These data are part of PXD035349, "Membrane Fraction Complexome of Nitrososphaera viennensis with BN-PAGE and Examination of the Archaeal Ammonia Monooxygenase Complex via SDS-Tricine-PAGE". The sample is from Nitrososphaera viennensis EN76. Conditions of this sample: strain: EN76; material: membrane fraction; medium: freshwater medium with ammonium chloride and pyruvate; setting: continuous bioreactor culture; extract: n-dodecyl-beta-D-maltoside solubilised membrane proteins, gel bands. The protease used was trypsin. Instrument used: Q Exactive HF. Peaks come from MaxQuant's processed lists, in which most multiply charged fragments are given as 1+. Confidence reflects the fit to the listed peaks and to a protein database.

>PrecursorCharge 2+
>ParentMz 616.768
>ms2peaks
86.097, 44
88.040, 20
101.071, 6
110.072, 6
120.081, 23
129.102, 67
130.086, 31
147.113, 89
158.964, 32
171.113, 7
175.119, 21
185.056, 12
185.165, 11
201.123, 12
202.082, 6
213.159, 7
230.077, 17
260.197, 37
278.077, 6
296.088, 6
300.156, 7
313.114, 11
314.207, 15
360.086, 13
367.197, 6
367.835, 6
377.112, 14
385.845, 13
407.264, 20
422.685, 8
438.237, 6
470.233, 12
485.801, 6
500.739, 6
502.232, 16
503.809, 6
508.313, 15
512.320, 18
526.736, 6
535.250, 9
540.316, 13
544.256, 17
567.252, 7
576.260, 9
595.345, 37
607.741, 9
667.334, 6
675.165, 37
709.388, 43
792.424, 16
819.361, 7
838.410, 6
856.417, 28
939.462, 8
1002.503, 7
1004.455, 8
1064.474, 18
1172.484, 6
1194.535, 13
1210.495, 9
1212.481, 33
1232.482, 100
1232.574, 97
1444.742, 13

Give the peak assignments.
y1 147.113, y1-H2O 129.102, imm. L/I 86.097, y6 709.388, y2 260.197, y5 595.345, y1-NH3 130.086, y7 856.417, imm. F 120.081, y3 407.264, a1 88.040, b2 230.077, y8++ 502.232, y7-CH4SO 792.424, y4 508.313, b3 377.112, b3-NH3 360.086, y8-CH4SO++ 470.233, b3-CH4SO 313.114, y8-CH4SO 939.462, a2 202.082, y7-H2O 838.410

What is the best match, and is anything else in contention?
DNM[+15.9949]M[+15.9949]NSTFLK (high, 99%)

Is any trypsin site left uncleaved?
No missed cleavages.